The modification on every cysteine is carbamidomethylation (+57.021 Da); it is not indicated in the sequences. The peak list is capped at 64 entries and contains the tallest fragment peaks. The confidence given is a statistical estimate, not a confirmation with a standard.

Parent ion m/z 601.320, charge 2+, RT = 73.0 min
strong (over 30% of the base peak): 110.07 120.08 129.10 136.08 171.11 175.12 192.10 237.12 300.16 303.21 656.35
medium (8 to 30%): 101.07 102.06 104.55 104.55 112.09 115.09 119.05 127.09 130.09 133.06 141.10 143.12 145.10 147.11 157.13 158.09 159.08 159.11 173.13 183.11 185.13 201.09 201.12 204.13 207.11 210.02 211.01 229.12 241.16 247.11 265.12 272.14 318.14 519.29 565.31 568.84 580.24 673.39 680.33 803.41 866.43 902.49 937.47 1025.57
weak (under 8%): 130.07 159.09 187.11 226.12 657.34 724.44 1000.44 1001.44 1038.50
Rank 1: VAEVFHSVASR (99%)
Formula: C53H84N16O16; Theoretical neutral mass: 1200.6251 Da; Intensity explained: 32%; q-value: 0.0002; Protein: Ubiquinone/menaquinone biosynthesis C-methyltransferase UbiE (ubiE, Q7WF12); Location: 34-44; Species: Bordetella bronchiseptica; Precursor neutral mass: 1200.625 Da; Residues whose order the peaks leave open: V1-A2, S7-S10
Matched peaks: imm(H) = 110.07; y1 = 175.12; b2 = 171.11; b3 = 300.16; imm(F) = 120.08; y6 = 656.35; a2 = 143.12; y5 = 519.29; y7 = 803.41; y1-NH3 = 158.09; imm(R-NH3) = 112.09; imm(E) = 102.06; y8 = 902.49
Probably mixed in: YTASVDFDKR (2+, m/z 601.30): b2 = 265.12; y2 = 303.21; y4 = 565.31; y5 = 680.33; y7 = 866.43; y8 = 937.47

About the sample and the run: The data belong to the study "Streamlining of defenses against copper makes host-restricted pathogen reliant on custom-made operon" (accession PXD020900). The sample material stems from Bordetella bronchiseptica. Proteins were cut into peptides with trypsin. Tandem mass spectra were obtained on Q Exactive.